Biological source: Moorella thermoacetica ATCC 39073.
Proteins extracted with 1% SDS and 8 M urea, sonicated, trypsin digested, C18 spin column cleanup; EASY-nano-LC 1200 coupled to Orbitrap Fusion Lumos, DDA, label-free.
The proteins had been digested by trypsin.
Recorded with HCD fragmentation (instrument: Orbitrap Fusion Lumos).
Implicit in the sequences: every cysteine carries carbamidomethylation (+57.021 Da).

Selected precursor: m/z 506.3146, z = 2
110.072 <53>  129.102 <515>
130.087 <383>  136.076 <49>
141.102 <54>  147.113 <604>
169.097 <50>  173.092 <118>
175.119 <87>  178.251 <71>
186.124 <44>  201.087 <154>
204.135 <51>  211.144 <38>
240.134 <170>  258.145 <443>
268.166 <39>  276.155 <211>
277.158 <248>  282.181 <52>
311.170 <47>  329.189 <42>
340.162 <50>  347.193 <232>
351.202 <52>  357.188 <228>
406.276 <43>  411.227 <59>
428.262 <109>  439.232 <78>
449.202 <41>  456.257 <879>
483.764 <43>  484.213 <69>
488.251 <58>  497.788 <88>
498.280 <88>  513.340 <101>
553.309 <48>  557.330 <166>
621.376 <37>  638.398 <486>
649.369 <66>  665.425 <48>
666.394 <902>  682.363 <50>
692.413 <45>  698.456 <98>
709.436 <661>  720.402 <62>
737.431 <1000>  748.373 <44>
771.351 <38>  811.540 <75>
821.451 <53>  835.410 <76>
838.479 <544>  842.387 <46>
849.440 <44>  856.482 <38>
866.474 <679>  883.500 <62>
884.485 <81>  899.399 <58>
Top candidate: AELGKPVAVK
Certainty: toss-up
Runners-up: none
Peak annotations: 129.102 -> y1-H2O+, 130.087 -> y1-NH3+, 147.113 -> y1+, 173.092 -> a2+, 201.087 -> b2+, 406.276 -> y8++, 513.340 -> y5+, 698.456 -> y7+, 811.540 -> y8+